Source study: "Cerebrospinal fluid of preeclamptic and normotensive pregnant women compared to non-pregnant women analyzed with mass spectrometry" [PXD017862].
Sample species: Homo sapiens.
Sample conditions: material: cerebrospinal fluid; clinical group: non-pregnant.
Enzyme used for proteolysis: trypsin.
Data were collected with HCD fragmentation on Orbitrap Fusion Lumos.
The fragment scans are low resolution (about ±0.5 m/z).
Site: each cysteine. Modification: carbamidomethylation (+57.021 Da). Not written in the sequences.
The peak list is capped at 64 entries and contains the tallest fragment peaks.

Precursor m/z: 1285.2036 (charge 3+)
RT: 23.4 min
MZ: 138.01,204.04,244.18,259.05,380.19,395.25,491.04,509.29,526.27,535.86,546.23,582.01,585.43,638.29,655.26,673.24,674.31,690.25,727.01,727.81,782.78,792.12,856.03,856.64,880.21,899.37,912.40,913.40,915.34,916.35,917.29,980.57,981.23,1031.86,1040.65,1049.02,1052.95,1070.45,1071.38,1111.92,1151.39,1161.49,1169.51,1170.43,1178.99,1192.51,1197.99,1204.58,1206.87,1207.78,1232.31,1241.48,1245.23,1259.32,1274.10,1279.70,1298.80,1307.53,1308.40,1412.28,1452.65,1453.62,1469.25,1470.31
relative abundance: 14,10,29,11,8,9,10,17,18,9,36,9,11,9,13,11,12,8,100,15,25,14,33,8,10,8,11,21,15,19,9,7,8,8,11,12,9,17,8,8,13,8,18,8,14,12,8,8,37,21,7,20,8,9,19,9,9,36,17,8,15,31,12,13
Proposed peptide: DQGNQ[Deamidated]EQDPNISN[Deamidated]GEEEEEKEPGEVGTHNDNQER
P(correct): 35%
Close rivals: DQGN[Deamidated]QEQDPNISN[Deamidated]GEEEEEKEPGEVGTHNDNQER 25%; DQGNQ[Deamidated]EQ[Deamidated]DPNISNGEEEEEKEPGEVGTHNDNQER 5%; DQGN[Deamidated]QEQ[Deamidated]DPNISNGEEEEEKEPGEVGTHNDNQER 5%
The site of the modification is ambiguous.
Measured neutral mass: 3852.589 Da
Annotated peaks under the best match:
244.18  b2
526.27  b5-H2O
535.86  y9^2
546.23  y4
585.43  y10^2
655.26  b6-H2O
673.24  b6
727.01  y13^2
899.37  b8-NH3
912.40  y7
916.35  b8
917.29  b8 M+1
1049.02  y18^2
1070.45  y9
1071.38  y9 M+1
1169.51  y10
1170.43  y10 M+1
1192.51  b21-H2O^2
1206.87  y21^2
1307.53  y23^2
1452.65  y13